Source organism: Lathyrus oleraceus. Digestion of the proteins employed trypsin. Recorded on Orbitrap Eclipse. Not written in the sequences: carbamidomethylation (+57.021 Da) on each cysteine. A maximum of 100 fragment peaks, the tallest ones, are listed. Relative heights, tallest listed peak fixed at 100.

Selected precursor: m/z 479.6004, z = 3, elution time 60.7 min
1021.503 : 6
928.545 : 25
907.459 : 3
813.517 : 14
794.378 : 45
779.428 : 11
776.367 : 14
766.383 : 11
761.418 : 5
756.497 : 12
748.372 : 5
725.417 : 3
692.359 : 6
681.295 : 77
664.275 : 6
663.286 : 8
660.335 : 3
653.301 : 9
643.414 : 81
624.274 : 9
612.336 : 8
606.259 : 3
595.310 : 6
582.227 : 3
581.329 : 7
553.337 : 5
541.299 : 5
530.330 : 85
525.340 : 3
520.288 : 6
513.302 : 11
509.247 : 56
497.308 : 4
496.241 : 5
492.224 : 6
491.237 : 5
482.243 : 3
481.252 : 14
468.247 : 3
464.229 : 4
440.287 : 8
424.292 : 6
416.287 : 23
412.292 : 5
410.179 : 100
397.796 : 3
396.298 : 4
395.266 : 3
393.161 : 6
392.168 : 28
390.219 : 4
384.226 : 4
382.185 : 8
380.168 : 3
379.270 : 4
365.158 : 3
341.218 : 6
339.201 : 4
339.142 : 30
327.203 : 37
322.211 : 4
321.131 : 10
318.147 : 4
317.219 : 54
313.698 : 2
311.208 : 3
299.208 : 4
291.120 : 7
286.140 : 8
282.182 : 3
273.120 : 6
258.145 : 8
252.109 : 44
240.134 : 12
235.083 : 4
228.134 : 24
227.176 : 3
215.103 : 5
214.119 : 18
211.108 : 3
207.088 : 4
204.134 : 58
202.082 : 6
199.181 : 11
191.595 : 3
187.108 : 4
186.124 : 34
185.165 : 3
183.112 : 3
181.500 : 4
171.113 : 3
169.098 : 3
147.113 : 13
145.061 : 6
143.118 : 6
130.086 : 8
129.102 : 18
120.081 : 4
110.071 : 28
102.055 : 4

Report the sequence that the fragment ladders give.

Precursor (3+) at m/z 479.6004: neutral mass 1435.779 Da.

y ions: C-terminus first, starting mass water plus a proton (19.018):
y1 147.113: +128.095 = K
y2 204.134: +57.021 = G
y3 317.219: +113.085 = L/I
y4 416.287: +99.068 = V
y5 530.330: +114.043 = N
y6 643.414: +113.084 = L/I
y7 756.497: +113.083 = L/I
y8 813.517: +57.020 = G
y9 928.545: +115.028 = a gap consistent with D
Last y ion to MH+: 508.24 = an unread stretch

b ions read from the N-terminal end; the starting point is a proton (1.007):
b2 252.109: +251.102 = tentatively H + N, order unknown
b3 339.142: +87.033 = S
b4 410.179: +71.037 = A
b5 509.247: +99.068 = V
b6 624.274: +115.027 = a gap consistent with D
b7 681.295: +57.021 = G
b8 794.378: +113.083 = L/I
b9 907.459: +113.081 = L/I
b10 1021.503: +114.044 = N

Reading, N- to C-terminus: [gap 251.102]SAV[gap 115.027]GLLNVLGK (unresolved stretches are given as masses). L is written for L/I.

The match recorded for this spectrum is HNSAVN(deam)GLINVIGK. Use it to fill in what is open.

The gap of 251.102 is HN, calculated 251.102.
The gap of 115.027 is N(deam), calculated 115.027.
Total: 1435.778 Da calculated, 1435.779 Da from the precursor.

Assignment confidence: 99%
Marked peaks: b4 = 410.179, y5 = 530.330, y6 = 643.414, b7 = 681.295, y2 = 204.134, b5 = 509.247, y3 = 317.219, b8 = 794.378, b2 = 252.109, INV internal = 327.203, y2-H2O = 186.124, b3 = 339.142, b4-H2O = 392.168, imm. H = 110.071, y9 = 928.545, IN internal = 228.134, y4 = 416.287, y1-H2O = 129.102, NV internal = 214.119, a5 = 481.252, b8-H2O = 776.367, y8 = 813.517, y1 = 147.113, y7 = 756.497, SAV-H2O internal = 240.134, y5-NH3 = 513.302, LI-CO internal = 199.181, a8 = 766.383, b3-H2O = 321.131, a7 = 653.301, b6 = 624.274, LINV internal = 440.287, a4 = 382.185, y1-NH3 = 130.086, AVN(deam) internal = 286.140, b7-H2O = 663.286, SAV internal = 258.145, NS internal = 202.082, b7-NH3 = 664.275, NSA internal = 273.120, AV-CO internal = 143.118, b5-NH3 = 492.224, b10 = 1021.503, LIN internal = 341.218, b5-H2O = 491.237, VN(deam) internal = 215.103, b2-NH3 = 235.083, NVIG internal = 384.226, y3-H2O = 299.208, y2-NH3 = 187.108, y6(2+) = 322.211, AV internal = 171.113, b6-H2O = 606.259, b9 = 907.459, LI internal = 227.176, y6-NH3(2+) = 313.698